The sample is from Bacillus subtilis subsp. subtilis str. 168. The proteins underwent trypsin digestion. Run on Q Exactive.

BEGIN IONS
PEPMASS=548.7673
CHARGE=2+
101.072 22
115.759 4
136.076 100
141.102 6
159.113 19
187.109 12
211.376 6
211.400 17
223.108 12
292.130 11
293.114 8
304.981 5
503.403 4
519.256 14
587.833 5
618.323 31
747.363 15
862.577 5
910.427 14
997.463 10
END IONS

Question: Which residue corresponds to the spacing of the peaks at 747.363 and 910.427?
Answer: That is a gap of 163.064, so it matches tyrosine (Y) (residue mass 163.063).

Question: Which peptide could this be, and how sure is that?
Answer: VSYQ(+0.98)VENTR - 0.99

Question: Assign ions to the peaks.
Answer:
519.26	y4
618.32	y5
747.36	y6
910.43	y7
997.46	y8
187.11	b2
159.11	a2
293.11	YQ(+0.98) internal
136.08	Y immonium

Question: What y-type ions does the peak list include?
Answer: y4, y5, y6, y7 and y8.